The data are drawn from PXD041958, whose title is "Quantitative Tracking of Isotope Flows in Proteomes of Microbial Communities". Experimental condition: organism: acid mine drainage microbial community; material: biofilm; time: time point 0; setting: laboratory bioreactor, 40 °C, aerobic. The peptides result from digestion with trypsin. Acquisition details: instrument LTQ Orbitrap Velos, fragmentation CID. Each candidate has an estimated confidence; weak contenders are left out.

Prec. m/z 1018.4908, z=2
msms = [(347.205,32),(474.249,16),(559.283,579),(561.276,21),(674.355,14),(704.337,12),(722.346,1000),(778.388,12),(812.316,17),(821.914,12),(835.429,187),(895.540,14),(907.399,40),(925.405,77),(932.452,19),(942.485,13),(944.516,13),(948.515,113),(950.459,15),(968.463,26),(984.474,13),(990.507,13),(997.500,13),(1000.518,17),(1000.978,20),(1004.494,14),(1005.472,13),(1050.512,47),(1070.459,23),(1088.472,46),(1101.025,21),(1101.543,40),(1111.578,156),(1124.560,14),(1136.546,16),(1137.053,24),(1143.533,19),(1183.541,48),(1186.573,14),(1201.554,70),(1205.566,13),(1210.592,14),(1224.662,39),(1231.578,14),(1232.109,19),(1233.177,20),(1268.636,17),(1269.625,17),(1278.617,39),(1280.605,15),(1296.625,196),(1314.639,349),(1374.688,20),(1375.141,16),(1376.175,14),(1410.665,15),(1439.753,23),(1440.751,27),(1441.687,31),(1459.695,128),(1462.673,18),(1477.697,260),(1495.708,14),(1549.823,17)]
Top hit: ATSCSFSQIYLLYPDATR [99%]
Modifications: none
Formula: C91H138N22O29S
Theoretical neutral mass: 2034.9721 Da
Matched intensity: 82%
Bonds covered: 9 of 17
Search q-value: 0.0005
Measured neutral mass: 2034.967 Da
Order not fixed by the main ion series: A1-T2, S3-F6, S7-Q8, P14-D15, A16-R18
Interpreted peaks: 347.205 [y3], 559.283 [y5], 704.337 [y6-18], 722.346 [y6], 812.316 [b8], 835.429 [y7], 907.399 [b9-18], 925.405 [b9], 932.452 [y16(2+)], 948.515 [y8], 1070.459 [b10-18], 1088.472 [b10], 1111.578 [y9], 1183.541 [b11-18], 1201.554 [b11], 1224.662 [y10], 1296.625 [b12-18], 1314.639 [b12], 1439.753 [y12], 1440.751 [y12 iso1], 1459.695 [b13-18], 1477.697 [b13]